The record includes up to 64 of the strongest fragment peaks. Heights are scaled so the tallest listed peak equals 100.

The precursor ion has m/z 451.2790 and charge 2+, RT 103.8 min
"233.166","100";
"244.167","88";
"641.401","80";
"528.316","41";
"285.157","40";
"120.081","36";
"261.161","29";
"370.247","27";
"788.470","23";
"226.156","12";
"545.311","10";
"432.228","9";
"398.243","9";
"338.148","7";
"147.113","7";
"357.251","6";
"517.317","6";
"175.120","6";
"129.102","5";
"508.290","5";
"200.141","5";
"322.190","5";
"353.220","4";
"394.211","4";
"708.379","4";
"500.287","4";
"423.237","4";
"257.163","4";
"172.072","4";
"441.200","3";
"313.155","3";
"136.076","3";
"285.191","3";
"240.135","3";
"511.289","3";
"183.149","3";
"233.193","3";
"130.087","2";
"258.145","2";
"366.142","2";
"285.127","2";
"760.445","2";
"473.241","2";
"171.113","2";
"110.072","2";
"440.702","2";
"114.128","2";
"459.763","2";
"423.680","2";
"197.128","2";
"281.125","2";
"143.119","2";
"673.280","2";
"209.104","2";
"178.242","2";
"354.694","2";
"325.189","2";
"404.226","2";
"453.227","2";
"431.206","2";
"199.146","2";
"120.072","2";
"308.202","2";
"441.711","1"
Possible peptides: {"LFIGNIPK": 0.99}
Modified residues: none; Molecular formula: C44H72N10O10; Calculated mass: 900.5433 Da; Intensity explained: 78%; Protein: RRM domain-containing protein (hrpr-1, Q9NLD1); Organism: Caenorhabditis elegans; Neutral mass: 900.543 Da
Interpreted peaks: 120.081: immonium F, 129.102: y1-H2O, 130.087: y1-NH3, 143.119: internal IG-CO, 147.113: y1, 171.113: internal IG, 172.072: internal GN, 226.156: y2-H2O, 233.166: a2, 244.167: y2, 261.161: b2, 285.157: internal IGN, 325.189: internal NIP, 357.251: y3, 398.243: internal IGNI, 432.228: internal FIGN, 511.289: y5-NH3, 517.317: a5, 528.316: y5, 545.311: b5, 641.401: y6, 788.470: y7

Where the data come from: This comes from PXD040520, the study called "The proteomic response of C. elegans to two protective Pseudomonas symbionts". The sample material stems from Caenorhabditis elegans. The sample: material: whole body; genotype: wild type; treatment: Pseudomonas lurida MYb11; time: 12 h post L4 (young adult); medium: peptone-free medium plates. Digestion protease: trypsin. Data were collected with HCD fragmentation on Orbitrap Fusion Lumos.